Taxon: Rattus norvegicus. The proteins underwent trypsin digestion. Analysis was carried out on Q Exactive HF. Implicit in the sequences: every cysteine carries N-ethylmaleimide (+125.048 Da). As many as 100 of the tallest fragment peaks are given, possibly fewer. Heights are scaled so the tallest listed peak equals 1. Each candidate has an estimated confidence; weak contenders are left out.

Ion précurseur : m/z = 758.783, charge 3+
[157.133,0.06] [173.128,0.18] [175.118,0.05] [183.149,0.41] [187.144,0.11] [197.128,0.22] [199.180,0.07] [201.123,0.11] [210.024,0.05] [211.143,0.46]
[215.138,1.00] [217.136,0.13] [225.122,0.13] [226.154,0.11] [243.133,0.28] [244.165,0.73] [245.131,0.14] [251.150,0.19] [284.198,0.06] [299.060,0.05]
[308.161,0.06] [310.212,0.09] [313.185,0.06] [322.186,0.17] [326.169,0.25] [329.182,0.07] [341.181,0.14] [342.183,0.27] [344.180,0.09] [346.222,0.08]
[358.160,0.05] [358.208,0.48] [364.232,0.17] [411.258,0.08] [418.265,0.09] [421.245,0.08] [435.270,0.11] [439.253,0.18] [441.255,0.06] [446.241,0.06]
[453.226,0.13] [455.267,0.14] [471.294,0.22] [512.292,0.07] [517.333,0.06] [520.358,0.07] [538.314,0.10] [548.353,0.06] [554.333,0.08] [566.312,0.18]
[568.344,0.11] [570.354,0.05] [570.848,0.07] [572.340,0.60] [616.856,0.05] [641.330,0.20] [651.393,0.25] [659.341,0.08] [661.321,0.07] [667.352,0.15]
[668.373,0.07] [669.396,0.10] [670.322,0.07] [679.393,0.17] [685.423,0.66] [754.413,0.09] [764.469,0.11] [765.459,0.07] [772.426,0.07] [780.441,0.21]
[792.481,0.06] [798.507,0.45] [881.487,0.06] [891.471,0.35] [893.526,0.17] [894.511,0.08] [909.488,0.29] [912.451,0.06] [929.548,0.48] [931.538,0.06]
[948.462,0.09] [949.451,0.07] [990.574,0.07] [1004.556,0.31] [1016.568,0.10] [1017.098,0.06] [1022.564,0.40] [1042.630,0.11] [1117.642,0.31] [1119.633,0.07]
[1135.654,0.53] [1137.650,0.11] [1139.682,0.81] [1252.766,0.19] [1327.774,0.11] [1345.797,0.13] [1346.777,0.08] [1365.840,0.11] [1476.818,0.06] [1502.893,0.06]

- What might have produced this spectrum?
  ELTLMALHIIPLMLLTINPK (99%)

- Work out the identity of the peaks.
  internal IP-CO 183.149
internal IP 211.143
a_2+ 215.138
internal LM-CO 217.136
b_2-H2O+ 225.122
y_2-H2O+ 226.154
b_2+ 243.133
y_2+ 244.165
internal LM 245.131
internal LH 251.150
internal ALH 322.186
b_3-H2O+ 326.169
internal TIN 329.182
y_3-NH3+ 341.181
internal PLM 342.183
b_3+ 344.180
y_3+ 358.208
internal LHI 364.232
internal ALHI 435.270
b_4-H2O+ 439.253
b_8-H2O++ 446.241
internal MALH 453.226
internal IPLM 455.267
y_4+ 471.294
y_5-H2O+ 554.333
y_5+ 572.340
b_11++ 616.856
b_6-H2O+ 641.330
b_6+ 659.341
internal PLMLLT 669.396
y_6+ 685.423
b_7-H2O+ 754.413
b_7+ 772.426
y_7+ 798.507
a_8+ 881.487
b_8-H2O+ 891.471
b_16-H2O++ 893.526
b_8+ 909.488
y_8+ 929.548
b_9-H2O+ 1004.556
b_9+ 1022.564
y_9+ 1042.630
b_10-H2O+ 1117.642
b_10+ 1135.654
y_10+ 1139.682
y_11+ 1252.766
b_12-H2O+ 1327.774
b_12+ 1345.797
y_12+ 1365.840
b_13+ 1476.818

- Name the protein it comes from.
  NADH-ubiquinone oxidoreductase chain 4 (Mt-nd4, P05508), residues 433 to 452 (other genes whose proteins hold it: 2).

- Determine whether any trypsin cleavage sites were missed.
  None present.